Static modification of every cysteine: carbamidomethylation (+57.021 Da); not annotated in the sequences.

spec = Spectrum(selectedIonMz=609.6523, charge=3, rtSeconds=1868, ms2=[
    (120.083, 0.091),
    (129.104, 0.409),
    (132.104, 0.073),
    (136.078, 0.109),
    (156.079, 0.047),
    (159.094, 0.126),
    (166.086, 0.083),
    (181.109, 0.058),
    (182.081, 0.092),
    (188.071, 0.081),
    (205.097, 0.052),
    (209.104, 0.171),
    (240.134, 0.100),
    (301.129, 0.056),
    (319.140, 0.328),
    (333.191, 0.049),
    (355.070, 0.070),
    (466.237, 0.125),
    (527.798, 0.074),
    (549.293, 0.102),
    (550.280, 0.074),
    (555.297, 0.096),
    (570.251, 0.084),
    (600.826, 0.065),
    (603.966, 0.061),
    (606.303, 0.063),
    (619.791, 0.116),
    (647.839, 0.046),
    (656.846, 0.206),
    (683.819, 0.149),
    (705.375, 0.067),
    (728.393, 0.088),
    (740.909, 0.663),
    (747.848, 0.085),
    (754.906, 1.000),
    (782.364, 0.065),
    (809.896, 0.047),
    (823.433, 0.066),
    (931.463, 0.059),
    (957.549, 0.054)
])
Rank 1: LRSLEEERTPTPVHY
Reliability: 90%
Mods: none | Formula: C80H127N23O26 | Calculated monoisotopic mass: 1825.9323 Da | Error: +1.5 ppm | Intensity explained: 39% | Backbone bonds with an ion: 5 of 14 | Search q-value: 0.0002 | Source protein: Large ribosomal subunit protein bL28m (MRPL28, Q13084) | Protein positions: 29-43 | Organism: Homo sapiens | Measured neutral mass: 1825.935 Da | Order not fixed by the main ion series: L1-E6, E7-T11
Annotation: 182.081 is y1 | 319.140 is y2 | 550.280 is y9^2+ | 728.393 is b6 | 656.846 is b11^2+ | 705.375 is b12^2+ | 754.906 is b13^2+ | 823.433 is b14^2+ | 301.129 is y2-H2O | 647.839 is b11-H2O^2+ | 136.078 is immonium Y

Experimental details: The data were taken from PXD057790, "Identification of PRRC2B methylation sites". This one is from Homo sapiens. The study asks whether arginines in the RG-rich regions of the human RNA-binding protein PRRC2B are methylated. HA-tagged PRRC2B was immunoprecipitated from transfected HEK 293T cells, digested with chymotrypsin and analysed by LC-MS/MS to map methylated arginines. Proteolysis was carried out with chymotrypsin. How were the spectra acquired? On Q Exactive, using HCD.